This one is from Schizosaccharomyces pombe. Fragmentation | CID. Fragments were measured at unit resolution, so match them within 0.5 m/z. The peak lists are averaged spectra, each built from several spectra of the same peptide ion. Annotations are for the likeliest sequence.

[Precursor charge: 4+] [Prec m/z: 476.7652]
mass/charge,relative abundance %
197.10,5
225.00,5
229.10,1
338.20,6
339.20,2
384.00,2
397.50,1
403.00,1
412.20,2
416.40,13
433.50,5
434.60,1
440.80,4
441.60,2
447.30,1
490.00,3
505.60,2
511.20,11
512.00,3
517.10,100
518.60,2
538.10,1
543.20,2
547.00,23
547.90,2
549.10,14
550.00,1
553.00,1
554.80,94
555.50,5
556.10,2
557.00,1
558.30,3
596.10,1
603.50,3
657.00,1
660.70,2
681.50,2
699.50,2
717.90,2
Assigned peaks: {"338.20": "b3-H2O", "433.50": "y7 2+", "440.80": "y11 3+", "490.00": "y8 2+", "511.20": "b9-H2O 2+ or y13-H2O 3+", "517.10": "y13 3+", "547.00": "y9 2+ or b10-H2O 2+", "549.10": "y14-NH3 3+ or y14-H2O 3+", "554.80": "y14 3+", "660.70": "y11 2+"}
Best match: EILDNNLNIAIHHIFK
ID confidence: 0.99
Close rivals: none close
Modified residues: none
Elemental formula: C87H138N24O24
Calculated monoisotopic mass: 1903.0316 Da
Explained intensity: 78%
Order taken from the database: E1-I2, D4-N5, N6-N8, A10-K16